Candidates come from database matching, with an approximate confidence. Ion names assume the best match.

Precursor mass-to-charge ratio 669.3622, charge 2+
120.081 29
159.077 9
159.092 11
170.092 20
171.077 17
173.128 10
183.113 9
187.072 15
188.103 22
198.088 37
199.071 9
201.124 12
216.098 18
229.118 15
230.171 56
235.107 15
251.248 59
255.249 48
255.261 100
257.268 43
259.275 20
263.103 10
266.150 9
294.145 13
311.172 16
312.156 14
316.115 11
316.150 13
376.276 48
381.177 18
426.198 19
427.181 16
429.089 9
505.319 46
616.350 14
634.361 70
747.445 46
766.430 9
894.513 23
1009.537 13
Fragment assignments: 376.276 -> y1 | 505.319 -> y2 | 634.361 -> y3 | 747.445 -> y4 | 894.513 -> y5 | 1009.537 -> y6 | 216.098 -> b2 | 616.350 -> y3-H2O | 198.088 -> b2-H2O | 199.071 -> b2-NH3 | 311.172 -> b3-H2O | 312.156 -> b3-NH3 | 426.198 -> b4-H2O | 427.181 -> b4-NH3 | 188.103 -> a2 | 173.128 -> internal SL-CO | 183.113 -> internal SL-H2O | 201.124 -> internal SL | 229.118 -> internal LD | 235.107 -> internal DF-CO | 263.103 -> internal DF | 316.150 -> internal SLD | 120.081 -> imm(F) | 230.171 -> intact tag
Top hit: QSLDFLEEK(tmt) (0.99)
Calculated monoisotopic mass: 1336.7077 Da
Intensity explained: 58%
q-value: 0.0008
Source protein: glutathione transferase (A0A3Q2FE54)

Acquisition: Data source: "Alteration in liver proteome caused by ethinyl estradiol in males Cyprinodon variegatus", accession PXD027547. The sample was sourced from Cyprinodon variegatus. Sample details: run type: fraction series; material: liver; sex: male; TMT mix: 5 ethinyl estradiol 100 ng/L pools and 5 solvent control (DMSO) pools; time: 7 days exposure. The protein sample was treated with trypsin for digestion. Spectra from LTQ Orbitrap Elite.